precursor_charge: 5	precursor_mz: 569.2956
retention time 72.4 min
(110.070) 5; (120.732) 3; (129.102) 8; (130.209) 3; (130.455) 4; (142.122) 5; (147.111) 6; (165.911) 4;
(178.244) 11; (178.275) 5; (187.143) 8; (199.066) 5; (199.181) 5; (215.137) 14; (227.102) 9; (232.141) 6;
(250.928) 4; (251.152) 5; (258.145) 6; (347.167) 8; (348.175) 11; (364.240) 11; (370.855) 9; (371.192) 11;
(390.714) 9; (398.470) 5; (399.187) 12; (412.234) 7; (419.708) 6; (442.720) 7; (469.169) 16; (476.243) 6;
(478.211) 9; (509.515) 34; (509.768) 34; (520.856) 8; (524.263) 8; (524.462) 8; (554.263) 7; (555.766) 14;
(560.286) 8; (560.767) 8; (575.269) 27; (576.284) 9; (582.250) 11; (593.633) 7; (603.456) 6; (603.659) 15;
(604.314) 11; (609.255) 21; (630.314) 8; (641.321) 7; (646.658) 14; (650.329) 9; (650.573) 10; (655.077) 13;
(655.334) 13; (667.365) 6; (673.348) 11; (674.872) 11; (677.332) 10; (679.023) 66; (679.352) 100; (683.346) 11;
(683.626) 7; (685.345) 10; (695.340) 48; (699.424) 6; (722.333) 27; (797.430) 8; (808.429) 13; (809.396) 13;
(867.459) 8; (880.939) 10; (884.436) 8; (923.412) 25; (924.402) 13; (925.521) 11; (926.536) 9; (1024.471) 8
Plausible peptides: {"IIHTDDLPEGIRPFKPEAQDSAHQK": "90%"}
Mods: none | Elemental formula: C125H196N36O40 | Theoretical neutral mass: 2841.4410 Da | Error: +0.2 ppm | Share of listed intensity explained: 39% | Cleavages seen: 10 of 24 | Observed mass: 2841.442 Da
Interpreted peaks:
imm. H: 110.070
y(1)-H2O: 129.102
y(1): 147.111
a(2): 199.181
y(2)-NH3: 258.145
b(6)(2+): 348.175
b(3): 364.240
y(3): 412.234
y(8)(2+): 442.720
int. HTDD: 469.169
y(10)(2+): 555.766
y(16)(3+): 603.659
y(17)(3+): 646.658
b(6)-H2O: 677.332
y(18)(3+): 679.023
y(18)(3+) M+1: 679.352
y(6): 685.345
b(6): 695.340
b(7): 808.429
y(15)-H2O(2+): 867.459
y(8): 884.436

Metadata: Sample conditions: organism: Saccharomyces cerevisiae. The sample was digested using trypsin. Fragmentation | HCD.